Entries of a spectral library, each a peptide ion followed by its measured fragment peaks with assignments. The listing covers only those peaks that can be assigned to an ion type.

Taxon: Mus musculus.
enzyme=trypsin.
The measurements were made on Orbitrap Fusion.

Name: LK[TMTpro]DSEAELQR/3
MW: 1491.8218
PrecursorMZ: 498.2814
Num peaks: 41
158.093 8 y1-NH3
173.093 7 int(EA-CO)
175.072 17 int(DS-CO)
175.119 43 y1
185.056 8 int(DS-H2O)
189.087 8 int(SE-CO)
199.072 10 int(SE-H2O)
201.088 14 int(EA)
203.067 11 int(DS)
217.083 12 int(SE)
242.151 8 int(LQ)
273.701 4 b2++
286.152 22 y2-NH3
288.120 4 int(SEA)
303.179 16 y2
305.215 79 whole tag
314.099 12 int(DSE-H2O)
330.130 7 int(EAE)
331.215 7 b3++
332.110 4 int(DSE)
399.236 10 y3-NH3
403.147 3 int(DSEA)
416.263 44 y3
518.401 3 a2
527.295 6 y4-H2O
529.369 6 b2-NH3
545.306 40 y4
546.395 20 b2
548.338 38 int(K[TMTpro]D)
616.343 100 y5
617.356 7 int(K[TMTpro]DS-H2O)
635.370 7 int(K[TMTpro]DS)
661.422 13 b3
690.378 8 y9++
727.375 15 y6-H2O
745.385 38 y6
764.412 6 int(K[TMTpro]DSE)
814.409 3 y7-H2O
832.417 34 y7
929.433 8 y8-H2O
947.444 28 y8
Certainty: high

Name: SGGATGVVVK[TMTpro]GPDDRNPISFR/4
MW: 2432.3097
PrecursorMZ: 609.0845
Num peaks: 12
145.061 61 b2
175.120 62 y1
184.072 22 b3-H2O
202.083 100 b3
273.120 32 b4
322.189 66 y2
445.253 47 y7++
502.769 71 y8++
569.317 28 y12+++
619.361 35 y5
635.363 85 y14+++
637.318 36 y11++
Certainty: high

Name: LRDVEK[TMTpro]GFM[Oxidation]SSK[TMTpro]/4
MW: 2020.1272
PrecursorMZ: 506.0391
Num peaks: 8
120.081 56 imm(F)
305.216 32 whole tag
451.322 44 y1
523.323 19 b6++
538.354 30 y2
551.833 100 b7++
613.334 15 b5
625.367 33 b8++
Certainty: high